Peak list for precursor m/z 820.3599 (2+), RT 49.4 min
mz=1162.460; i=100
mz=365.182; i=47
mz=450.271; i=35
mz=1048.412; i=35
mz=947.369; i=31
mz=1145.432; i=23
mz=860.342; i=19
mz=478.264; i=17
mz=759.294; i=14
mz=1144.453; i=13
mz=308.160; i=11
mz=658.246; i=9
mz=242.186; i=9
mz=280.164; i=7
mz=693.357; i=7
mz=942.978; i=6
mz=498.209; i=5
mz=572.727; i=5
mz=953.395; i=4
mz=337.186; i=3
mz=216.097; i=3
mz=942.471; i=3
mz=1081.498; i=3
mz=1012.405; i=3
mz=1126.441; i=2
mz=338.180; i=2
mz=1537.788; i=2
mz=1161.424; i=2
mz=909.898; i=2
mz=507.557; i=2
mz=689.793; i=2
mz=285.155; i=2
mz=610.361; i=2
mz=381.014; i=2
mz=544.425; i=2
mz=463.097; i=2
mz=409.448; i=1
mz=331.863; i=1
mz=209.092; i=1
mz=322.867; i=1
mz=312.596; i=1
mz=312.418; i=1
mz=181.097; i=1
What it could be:
* [Gln->pyro-Glu]-QPVGINTSTTC[Carbamidomethyl]C[Carbamidomethyl]YR, confident
Modified residues: cyclisation to pyroglutamate on the N-terminus, carbamidomethylation on C11 and carbamidomethylation on C12
Elemental formula: C67H106N20O24S2
Mass error: -4.7 ppm
Species: Homo sapiens
Observed mass: 1638.705 Da
Residues the ladder does not order: Q1-P2, Y13-R14
Peak annotations: 338.180 -> y2, 498.209 -> y3, 658.246 -> y4, 759.294 -> y5, 860.342 -> y6, 947.369 -> y7, 1048.412 -> y8, 1162.460 -> y9, 209.092 -> b2, 308.160 -> b3, 365.182 -> b4, 478.264 -> b5, 693.357 -> b7, 1144.453 -> y9-H2O, 1145.432 -> y9-NH3, 572.727 -> y9-H2O++, 181.097 -> a2, 280.164 -> a3, 337.186 -> a4, 450.271 -> a5, 216.097 -> int. NT, 285.155 -> int. GIN

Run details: Taxonomy: Homo sapiens. Ions fragmented via HCD.